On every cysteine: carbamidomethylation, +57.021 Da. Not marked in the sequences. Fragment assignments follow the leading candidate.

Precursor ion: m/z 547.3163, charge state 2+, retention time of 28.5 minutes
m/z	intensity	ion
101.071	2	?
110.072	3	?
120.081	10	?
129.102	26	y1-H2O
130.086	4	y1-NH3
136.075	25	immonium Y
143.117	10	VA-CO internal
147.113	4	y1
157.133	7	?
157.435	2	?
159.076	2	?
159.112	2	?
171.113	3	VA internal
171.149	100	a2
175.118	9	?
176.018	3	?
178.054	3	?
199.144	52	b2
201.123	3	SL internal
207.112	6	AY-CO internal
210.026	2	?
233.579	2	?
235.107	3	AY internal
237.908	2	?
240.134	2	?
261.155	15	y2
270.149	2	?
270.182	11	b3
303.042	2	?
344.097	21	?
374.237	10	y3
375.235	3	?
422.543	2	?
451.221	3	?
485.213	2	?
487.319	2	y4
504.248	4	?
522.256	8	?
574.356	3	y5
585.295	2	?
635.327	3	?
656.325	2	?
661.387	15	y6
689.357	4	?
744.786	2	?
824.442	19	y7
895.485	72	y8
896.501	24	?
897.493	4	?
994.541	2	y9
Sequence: VVAYSSLINK, 99%
Elemental formula: C50H84N12O15 | Calculated mass: 1092.6179 Da | Precursor error: +0.1 ppm | Backbone bonds with an ion: 9 of 9 | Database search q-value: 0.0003 | Precursor neutral mass: 1092.618 Da | Residues whose order the peaks leave open: none

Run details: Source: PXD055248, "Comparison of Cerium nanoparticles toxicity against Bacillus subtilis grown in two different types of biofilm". Source species: Bacillus subtilis. Conditions of this sample: strain: NCIB3610. Cleavage enzyme: trypsin. The mass spectrometer was Q Exactive.